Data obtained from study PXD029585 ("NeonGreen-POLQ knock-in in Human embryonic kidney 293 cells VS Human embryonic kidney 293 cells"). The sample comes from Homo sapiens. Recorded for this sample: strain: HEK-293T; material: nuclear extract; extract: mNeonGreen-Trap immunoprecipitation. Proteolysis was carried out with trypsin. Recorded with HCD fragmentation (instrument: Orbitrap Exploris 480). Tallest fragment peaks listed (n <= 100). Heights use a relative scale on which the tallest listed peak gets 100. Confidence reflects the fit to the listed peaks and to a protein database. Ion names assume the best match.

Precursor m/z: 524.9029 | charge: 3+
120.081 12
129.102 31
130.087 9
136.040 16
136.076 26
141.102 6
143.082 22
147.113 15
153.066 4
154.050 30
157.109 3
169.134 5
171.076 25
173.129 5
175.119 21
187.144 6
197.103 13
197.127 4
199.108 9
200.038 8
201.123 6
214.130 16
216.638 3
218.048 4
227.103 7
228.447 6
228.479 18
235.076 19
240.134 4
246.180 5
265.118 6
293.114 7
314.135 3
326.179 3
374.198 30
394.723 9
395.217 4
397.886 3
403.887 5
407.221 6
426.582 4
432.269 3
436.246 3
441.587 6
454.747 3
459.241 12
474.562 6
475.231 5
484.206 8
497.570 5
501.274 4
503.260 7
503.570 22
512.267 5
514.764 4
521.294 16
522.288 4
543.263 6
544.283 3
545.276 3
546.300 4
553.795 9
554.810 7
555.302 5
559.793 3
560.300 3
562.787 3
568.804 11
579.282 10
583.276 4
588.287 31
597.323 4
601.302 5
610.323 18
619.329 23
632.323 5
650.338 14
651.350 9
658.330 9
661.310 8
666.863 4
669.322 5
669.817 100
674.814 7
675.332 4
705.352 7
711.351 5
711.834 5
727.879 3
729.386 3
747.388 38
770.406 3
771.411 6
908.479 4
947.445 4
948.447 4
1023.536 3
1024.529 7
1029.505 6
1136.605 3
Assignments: 175.119 is y1 +R, 432.269 is y3 +TR, 216.638 is y3^2+, 394.723 is y6^2+ +INE, 459.241 is y7^2+ +E, 588.287 is y9^2+ +EE, 669.817 is y10^2+ +Y, 235.076 is b2 +SM[Oxidation], 157.109 is y1-H2O, 544.283 is y4-NH3, 658.330 is y5-NH3, 771.411 is y6-NH3, 1029.505 is y8-NH3, 514.764 is y8-H2O^2+, 579.282 is y9-H2O^2+, 661.310 is y10-NH3^2+, 171.076 is b2-CH4SO, 503.570 is precursor-CH4SO^3+, 136.076 is imm(Y)
Proposed peptide: SM[Oxidation]YEEEINETRR
Certainty: 99%
Molecular formula: C63H101N19O26S
Protein: Lamin-B1 (LMNB1, P20700)
Taxon: Homo sapiens
Residues whose order the peaks leave open: S1-M2, I7-E9, T10-R11